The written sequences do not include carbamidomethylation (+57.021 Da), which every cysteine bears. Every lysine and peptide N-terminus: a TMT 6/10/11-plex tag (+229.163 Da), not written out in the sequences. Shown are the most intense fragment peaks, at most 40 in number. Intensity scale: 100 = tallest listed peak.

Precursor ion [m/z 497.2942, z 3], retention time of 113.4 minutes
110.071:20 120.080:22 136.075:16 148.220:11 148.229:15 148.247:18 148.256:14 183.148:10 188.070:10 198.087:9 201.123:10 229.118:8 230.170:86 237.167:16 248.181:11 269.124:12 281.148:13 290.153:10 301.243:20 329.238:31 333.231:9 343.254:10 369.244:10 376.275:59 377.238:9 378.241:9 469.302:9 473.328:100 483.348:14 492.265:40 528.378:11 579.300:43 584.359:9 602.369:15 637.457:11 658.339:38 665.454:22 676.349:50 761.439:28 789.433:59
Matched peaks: 376.275 y1 +K; 473.328 y2 +P; 237.167 y2 2+; 602.369 y3 +E; 377.238 b1 +F; 492.265 b2 +D; 676.349 b4 +PS; 789.433 b5 +I; 584.359 y3-H2O; 658.339 b4-H2O; 761.439 a5; 201.123 SI internal; 229.118 VE internal; 120.080 Imm-F; 230.170 cleaved tag
Interpretation: FDPSIVEPK
ID confidence: 0.99
Mods: only the fixed ones
Molecular formula: C64[13C]8H114N12[15N]2O19
Monoisotopic mass: 1488.8594 Da
Precursor error: +0.9 ppm
Explained intensity: 60%
Cleavages seen: 7 of 8
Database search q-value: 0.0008
Protein: RHD domain-containing protein (NFKB2, A0ABI7X9V2)
Taxon: Felis catus
Observed mass: 1488.861 Da
Order not shown by the fragments: P3-S4

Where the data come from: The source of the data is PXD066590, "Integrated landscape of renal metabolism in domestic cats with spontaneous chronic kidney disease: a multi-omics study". The sample was obtained from Felis catus. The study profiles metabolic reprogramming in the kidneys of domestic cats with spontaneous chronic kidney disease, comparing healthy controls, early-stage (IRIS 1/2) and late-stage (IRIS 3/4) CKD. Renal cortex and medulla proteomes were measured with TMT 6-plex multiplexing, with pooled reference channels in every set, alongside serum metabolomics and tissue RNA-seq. Sample details: material: kidney cortex. Peptides were produced with trypsin as the protease. The experiment used Orbitrap Fusion Lumos as its mass spectrometer.